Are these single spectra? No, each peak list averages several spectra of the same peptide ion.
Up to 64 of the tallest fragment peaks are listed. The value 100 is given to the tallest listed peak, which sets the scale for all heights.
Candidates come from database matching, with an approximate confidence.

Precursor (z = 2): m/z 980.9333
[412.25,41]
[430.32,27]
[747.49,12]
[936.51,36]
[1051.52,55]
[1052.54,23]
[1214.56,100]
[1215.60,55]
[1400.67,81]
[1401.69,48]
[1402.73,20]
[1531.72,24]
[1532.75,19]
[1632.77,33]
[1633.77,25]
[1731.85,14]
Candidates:
  TQVTMWYDNTETEQSK (good)
Mods: none
Calculated monoisotopic mass: 1959.8520 Da
Bond coverage: 7 of 15
Stretches of unproven order: T1-Q2, N9-K16
Fragment annotation:
[412.25,41] <b4-H2O>
[430.32,27] <b4>
[747.49,12] <b6>
[936.51,36] <y8>
[1051.52,55] <y9>
[1052.54,23] <y9 M+1>
[1214.56,100] <y10>
[1215.60,55] <y10 M+1>
[1400.67,81] <y11>
[1401.69,48] <y11 M+1>
[1402.73,20] <n/a>
[1531.72,24] <y12>
[1532.75,19] <y12 M+1>
[1632.77,33] <y13>
[1633.77,25] <y13 M+1>
[1731.85,14] <y14>

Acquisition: Taxon: Zea mays. Which fragmentation method? HCD. Fragment masses are of low resolution, good to about 0.5 m/z.